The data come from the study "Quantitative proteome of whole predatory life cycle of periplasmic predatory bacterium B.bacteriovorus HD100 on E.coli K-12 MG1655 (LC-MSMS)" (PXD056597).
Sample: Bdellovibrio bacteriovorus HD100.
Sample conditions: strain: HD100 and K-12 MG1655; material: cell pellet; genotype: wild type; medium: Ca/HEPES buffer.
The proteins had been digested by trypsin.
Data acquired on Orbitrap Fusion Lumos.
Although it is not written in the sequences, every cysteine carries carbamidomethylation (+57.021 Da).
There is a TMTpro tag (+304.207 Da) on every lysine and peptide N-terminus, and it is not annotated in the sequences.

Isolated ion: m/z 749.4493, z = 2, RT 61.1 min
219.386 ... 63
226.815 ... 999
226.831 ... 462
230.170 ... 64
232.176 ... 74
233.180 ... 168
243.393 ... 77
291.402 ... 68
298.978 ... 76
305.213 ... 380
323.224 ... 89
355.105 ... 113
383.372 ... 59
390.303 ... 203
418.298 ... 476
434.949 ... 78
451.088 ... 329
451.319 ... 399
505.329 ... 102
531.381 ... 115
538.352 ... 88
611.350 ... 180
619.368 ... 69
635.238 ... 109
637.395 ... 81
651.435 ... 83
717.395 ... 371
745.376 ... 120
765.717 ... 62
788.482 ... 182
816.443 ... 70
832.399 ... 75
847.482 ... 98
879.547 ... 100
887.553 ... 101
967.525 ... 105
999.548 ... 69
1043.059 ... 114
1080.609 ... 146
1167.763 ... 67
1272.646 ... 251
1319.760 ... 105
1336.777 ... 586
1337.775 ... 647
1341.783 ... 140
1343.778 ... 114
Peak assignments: 305.213 -> whole tag, 390.303 -> a1, 418.298 -> b1, 451.319 -> y1, 531.381 -> b2, 611.350 -> y2, 788.482 -> b4, 887.553 -> b5, 967.525 -> y5, 1080.609 -> y6
Potential peptides:
1) IIEQVCK (98%)
Theoretical neutral mass: 1496.8882 Da | Error: -2.8 ppm | Cleavages seen: 5 of 6 | Protein match: NADH-quinone oxidoreductase subunit C/D (nuoC, Q6MIR5) | Residues: 440-446 | Measured neutral mass: 1496.884 Da | Order not fixed by the main ion series: E3-Q4
Another precursor seems to contribute: ISNVELSK (2+, m/z 749.46): 505.329 -> b2, 538.352 -> y2, 619.368 -> b3, 651.435 -> y3, 847.482 -> b5, 879.547 -> y5